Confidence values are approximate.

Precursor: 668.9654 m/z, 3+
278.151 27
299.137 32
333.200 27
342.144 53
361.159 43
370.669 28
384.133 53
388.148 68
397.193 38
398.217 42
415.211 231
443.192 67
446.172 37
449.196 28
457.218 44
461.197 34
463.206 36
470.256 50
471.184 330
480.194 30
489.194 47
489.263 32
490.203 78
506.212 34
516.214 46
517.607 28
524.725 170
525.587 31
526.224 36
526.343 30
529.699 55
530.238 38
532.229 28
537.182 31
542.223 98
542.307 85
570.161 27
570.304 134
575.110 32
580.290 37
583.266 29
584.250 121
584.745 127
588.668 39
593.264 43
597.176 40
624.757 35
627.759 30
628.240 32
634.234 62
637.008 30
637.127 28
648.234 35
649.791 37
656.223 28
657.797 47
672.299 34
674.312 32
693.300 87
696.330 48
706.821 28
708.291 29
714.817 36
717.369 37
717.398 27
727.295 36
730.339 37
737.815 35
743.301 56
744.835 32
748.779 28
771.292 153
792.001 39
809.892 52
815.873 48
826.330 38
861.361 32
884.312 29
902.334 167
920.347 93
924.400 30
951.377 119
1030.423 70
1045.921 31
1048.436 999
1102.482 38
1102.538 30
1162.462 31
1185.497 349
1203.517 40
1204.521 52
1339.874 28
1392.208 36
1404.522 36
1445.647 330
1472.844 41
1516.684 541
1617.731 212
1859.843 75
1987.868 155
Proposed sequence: (pyro)-QEFTAFLHPEEYDHMK
Reliability: very strong, 99%
Calculated mass: 2003.8724 Da
Precursor mass error: +1.0 ppm
Matched intensity: 56%
Bond coverage: 11 of 15
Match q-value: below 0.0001
Stretches of unproven order: Q1-F3, M15-K16
Interpreted peaks: 278.151 = y2, 415.211 = y3, 530.238 = y4, 693.300 = y5, 951.377 = y7, 1048.436 = y8, 524.725 = y8^2, 1185.497 = y9, 649.791 = y10^2, 1445.647 = y11, 1516.684 = y12, 1617.731 = y13, 388.148 = b3, 489.194 = b4, 1030.423 = y8-H2O, 584.250 = y9-H2O^2, 714.817 = y11-NH3^2, 471.184 = b4-H2O, 542.223 = b5-H2O, 583.266 = b10-H2O^2, 384.133 = int. DHM, 398.217 = int. FLH, 537.182 = int. EEYD, 634.234 = int. PEEYD, 771.292 = int. PEEYDH

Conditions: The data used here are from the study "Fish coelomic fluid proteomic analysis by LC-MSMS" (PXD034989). Protease: trypsin. The mass spectrometer used for acquisition was timsTOF Pro.